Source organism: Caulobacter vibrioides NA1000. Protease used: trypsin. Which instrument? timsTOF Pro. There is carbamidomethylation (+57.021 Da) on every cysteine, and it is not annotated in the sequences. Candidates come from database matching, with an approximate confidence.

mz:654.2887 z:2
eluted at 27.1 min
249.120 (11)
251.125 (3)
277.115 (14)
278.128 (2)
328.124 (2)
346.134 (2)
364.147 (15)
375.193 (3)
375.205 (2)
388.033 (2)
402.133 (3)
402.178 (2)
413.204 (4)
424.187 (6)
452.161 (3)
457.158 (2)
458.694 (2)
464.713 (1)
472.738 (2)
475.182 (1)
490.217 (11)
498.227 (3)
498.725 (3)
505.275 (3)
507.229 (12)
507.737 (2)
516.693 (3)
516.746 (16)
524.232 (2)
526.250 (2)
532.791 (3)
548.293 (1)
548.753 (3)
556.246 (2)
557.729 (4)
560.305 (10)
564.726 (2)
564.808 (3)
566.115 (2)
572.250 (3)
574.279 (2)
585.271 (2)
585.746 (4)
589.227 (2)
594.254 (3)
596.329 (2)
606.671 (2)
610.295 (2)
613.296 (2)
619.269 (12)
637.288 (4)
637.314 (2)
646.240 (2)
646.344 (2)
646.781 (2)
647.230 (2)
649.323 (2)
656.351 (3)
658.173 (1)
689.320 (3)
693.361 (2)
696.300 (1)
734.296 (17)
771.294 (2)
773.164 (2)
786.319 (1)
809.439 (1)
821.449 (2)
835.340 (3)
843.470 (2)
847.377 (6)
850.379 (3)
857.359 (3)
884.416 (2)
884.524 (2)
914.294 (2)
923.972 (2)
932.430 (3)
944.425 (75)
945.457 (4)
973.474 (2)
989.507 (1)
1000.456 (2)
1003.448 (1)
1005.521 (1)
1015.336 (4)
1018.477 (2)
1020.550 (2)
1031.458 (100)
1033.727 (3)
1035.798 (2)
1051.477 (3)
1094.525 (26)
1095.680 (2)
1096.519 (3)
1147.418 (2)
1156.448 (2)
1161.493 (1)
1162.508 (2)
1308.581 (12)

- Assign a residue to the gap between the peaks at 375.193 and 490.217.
  Taking the difference yields 115.024, in agreement with aspartate (D), residue mass 115.027.

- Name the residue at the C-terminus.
  The residue is arginine (R).

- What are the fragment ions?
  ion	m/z
a2	249.12
b2	277.12
b3-H2O	346.13
b3	364.15
y3	375.19
y7(2+)	424.19
y4	490.22
y9-H2O(2+)	507.23
y10-NH3(2+)	572.25
b5	574.28
y5	619.27
b6	689.32
y6	734.30
y7	847.38
y8	944.43
y9	1031.46

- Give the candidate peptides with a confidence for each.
  FESPLDEDEAR [0.99]

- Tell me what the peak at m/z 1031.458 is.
  What appears at m/z 1031.458 is y9, namely the last 9 residues (SPLDEDEAR), charge 1+.